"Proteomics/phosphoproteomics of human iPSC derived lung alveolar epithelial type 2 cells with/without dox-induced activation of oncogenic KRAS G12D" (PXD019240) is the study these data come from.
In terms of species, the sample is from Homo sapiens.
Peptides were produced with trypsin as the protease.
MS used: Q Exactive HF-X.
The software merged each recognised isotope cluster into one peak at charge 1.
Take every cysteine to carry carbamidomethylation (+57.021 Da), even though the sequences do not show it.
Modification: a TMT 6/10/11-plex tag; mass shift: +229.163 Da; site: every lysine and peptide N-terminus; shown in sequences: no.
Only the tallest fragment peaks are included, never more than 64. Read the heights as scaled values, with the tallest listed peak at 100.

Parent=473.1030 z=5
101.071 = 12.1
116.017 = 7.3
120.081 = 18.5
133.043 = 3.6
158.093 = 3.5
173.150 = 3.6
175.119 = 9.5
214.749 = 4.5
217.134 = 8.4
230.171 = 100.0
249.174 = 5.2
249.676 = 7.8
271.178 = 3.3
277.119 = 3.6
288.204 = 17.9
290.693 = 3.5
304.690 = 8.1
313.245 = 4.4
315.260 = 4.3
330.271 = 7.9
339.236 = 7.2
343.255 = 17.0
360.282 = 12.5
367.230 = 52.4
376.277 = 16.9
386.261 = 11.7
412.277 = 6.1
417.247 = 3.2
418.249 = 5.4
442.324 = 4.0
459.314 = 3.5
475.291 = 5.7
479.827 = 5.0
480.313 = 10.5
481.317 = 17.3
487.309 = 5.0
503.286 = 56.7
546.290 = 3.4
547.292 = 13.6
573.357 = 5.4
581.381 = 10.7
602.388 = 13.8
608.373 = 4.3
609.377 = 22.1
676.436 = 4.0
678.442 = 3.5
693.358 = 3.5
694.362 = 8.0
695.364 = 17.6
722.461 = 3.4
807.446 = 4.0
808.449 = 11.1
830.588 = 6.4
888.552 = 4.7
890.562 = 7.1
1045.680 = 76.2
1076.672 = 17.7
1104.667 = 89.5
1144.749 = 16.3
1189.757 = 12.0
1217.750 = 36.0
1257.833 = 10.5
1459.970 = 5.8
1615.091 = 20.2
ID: LCPFKLVSQKPK (0.99)
Elemental formula: C99[13C]16H193N21[15N]4O24S
Error: -0.1 ppm
Protein: Glucosidase 2 subunit beta (PRKCSH, P14314)
Precursor neutral mass: 2360.479 Da
Stretches of unproven order: P3-F4, K10-P11
Ions assigned: 376.277 is y1, 830.588 is y3, 479.827 is y4²⁺, 1045.680 is y5, 1144.749 is y6, 1257.833 is y7, 1615.091 is y8, 343.255 is b1, 503.286 is b2, 1104.667 is b5, 1217.750 is b6, 609.377 is b6²⁺, 315.260 is a1, 475.291 is a2, 1076.672 is a5, 1189.757 is a6, 573.357 is internal SQK, 602.388 is internal PFK, 101.071 is Imm-Q, 120.081 is Imm-F, 133.043 is Imm-C(cam), 230.171 is intact tag